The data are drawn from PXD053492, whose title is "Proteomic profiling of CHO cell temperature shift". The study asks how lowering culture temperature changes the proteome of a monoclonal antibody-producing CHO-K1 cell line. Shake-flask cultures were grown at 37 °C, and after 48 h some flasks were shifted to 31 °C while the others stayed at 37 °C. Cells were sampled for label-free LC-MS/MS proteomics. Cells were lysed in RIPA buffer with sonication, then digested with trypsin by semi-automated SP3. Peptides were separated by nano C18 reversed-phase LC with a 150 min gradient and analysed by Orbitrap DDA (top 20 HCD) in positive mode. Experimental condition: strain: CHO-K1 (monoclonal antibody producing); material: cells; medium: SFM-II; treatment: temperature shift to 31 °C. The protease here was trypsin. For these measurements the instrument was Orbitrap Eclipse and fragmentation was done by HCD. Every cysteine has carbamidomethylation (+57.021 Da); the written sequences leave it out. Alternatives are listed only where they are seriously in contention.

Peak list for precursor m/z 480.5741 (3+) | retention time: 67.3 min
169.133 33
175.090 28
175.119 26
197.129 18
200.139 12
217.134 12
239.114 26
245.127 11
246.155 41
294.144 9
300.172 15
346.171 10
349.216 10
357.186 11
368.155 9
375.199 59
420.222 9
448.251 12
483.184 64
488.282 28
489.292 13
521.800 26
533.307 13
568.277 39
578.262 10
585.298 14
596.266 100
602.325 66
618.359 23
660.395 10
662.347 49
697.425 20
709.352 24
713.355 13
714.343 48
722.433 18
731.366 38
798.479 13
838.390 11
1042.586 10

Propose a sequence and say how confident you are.
1. THEDILENLEAR (secure, 99%)

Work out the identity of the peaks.
* 596.266 = b5
* 602.325 = y5
* 483.184 = b4
* 375.199 = y3
* 714.343 = y6-NH3
* 246.155 = y2
* 731.366 = y6
* 488.282 = y4
* 239.114 = b2
* 175.119 = y1
* 709.352 = b6
* 585.298 = y5-NH3
* 713.355 = y6-H2O
* 357.186 = y3-H2O
* 838.390 = b7
* 346.171 = b6-H2O^2
* 578.262 = b5-H2O
* 368.155 = b3

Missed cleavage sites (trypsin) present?
No missed sites.

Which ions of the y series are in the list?
y1, y2, y3, y4, y5 and y6.

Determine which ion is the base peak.
That peak, m/z 596.266, is b5: the first 5 residues (THEDI), charge 1+.

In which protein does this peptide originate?
Sulfurtransferase (Mpst, A0A9J7FGE5), residues 211 to 222 (not unique: other genes encoding it, 1).